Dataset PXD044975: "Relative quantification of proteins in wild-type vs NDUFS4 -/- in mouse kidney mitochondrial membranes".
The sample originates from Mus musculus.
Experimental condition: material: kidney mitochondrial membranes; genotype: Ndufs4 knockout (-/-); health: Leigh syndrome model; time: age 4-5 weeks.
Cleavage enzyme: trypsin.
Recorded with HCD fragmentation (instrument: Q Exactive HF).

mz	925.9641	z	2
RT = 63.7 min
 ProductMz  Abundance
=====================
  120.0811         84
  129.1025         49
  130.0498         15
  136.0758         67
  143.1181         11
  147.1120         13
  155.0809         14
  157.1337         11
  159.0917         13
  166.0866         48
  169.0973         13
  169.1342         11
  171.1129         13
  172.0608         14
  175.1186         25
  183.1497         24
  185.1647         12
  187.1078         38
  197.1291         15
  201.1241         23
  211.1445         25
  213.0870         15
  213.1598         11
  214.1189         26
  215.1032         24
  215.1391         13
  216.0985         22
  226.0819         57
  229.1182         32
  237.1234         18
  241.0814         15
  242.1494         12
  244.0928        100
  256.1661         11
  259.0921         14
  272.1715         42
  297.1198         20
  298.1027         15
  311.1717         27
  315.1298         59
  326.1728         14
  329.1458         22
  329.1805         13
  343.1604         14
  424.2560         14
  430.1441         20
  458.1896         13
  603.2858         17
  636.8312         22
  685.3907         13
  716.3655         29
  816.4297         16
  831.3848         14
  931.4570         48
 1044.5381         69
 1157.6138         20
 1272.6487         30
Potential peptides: {"AGLSLKDMDLIDVNEAF": "very strong"}
Modified residues: none; Calculated mass: 1849.9132 Da; Intensity explained: 39%; Backbone bonds with an ion: 10 of 16; Source protein: 3-ketoacyl-CoA thiolase, mitochondrial (Acaa2, Q8BWT1); Species: Mus musculus; Neutral mass: 1849.914 Da; Residues the ladder does not order: A1-L3, L5-D7, V13-E15
Annotated peaks: y1 at 166.0866 | y2 at 237.1234 | b3 at 242.1494 | b4 at 329.1805 | b7 at 685.3907 | b8 at 816.4297 | b9 at 931.4570 | b10 at 1044.5381 | b11 at 1157.6138 | b12 at 1272.6487 | b12^2+ at 636.8312 | b4-18 at 311.1717 | b5-18 at 424.2560 | internal NEA-18 at 297.1198 | internal NEA at 315.1298 | internal DVN at 329.1458 | internal VNE at 343.1604 | internal DVNE at 458.1896 | F immonium at 120.0811